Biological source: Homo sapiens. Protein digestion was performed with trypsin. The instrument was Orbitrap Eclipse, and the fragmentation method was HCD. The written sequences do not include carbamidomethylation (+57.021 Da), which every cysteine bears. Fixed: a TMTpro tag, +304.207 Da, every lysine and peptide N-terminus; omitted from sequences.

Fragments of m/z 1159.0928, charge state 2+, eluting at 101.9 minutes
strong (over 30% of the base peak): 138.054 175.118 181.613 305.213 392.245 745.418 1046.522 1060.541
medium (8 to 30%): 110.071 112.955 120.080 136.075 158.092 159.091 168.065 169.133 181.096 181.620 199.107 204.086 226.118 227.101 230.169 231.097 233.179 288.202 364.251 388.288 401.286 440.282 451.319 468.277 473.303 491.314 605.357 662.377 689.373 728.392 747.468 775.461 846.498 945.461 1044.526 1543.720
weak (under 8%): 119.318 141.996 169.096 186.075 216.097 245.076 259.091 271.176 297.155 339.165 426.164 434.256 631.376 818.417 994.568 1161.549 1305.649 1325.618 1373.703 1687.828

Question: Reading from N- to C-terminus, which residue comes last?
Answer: R = arginine.

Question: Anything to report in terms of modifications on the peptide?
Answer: No, none to report.

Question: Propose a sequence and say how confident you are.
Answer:
- SVNGLAFYDWDNTELIR	99%

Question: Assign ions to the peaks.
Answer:
Imm-F: 120.080
Imm-Y: 136.075
y(1)-NH3: 158.092
Imm-W: 159.091
y(1): 175.118
y(2)-NH3: 271.176
y(2): 288.202
whole tag: 305.213
a(1): 364.251
b(1): 392.245
y(3): 401.286
FYD internal: 426.164
b(2)-H2O: 473.303
b(2): 491.314
b(3): 605.357
y(5): 631.376
b(4): 662.377
y(6)-NH3: 728.392
y(6): 745.418
a(5): 747.468
b(5): 775.461
b(6): 846.498
y(8): 1046.522
y(9): 1161.549